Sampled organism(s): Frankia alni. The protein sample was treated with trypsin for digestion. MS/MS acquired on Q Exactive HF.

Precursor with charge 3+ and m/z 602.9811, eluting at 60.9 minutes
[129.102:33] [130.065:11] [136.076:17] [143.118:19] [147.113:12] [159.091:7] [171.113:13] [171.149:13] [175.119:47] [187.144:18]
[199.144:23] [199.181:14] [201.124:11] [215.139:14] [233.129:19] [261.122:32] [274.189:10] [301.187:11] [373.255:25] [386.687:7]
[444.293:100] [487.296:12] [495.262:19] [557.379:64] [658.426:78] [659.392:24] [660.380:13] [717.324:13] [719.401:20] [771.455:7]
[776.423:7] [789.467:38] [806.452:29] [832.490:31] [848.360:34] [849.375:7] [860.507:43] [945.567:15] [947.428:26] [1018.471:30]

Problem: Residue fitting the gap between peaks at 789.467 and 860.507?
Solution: A difference of 71.040 is observed; it matches alanine (A), residue mass 71.037.

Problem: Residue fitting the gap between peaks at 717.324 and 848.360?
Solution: A gap of 131.036 fits methionine (M), residue mass 131.040.

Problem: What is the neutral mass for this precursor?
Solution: With 1.00728 as the proton mass, (m/z − 1.00728) × 3 = 1805.921 Da.

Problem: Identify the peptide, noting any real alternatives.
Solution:
1) GAVDMKDMVAMTLAVVR (0.99)

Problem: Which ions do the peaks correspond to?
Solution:
m/z 143.118: int. AV-CO
m/z 171.113: int. AV
m/z 171.149: int. VV-CO
m/z 175.119: y1
m/z 187.144: int. TL-CO
m/z 199.144: int. VV
m/z 215.139: int. TL
m/z 274.189: y2
m/z 373.255: y3
m/z 444.293: y4
m/z 557.379: y5
m/z 658.426: y6
m/z 717.324: b7
m/z 771.455: y7-H2O
m/z 789.467: y7
m/z 848.360: b8
m/z 860.507: y8
m/z 947.428: b9
m/z 1018.471: b10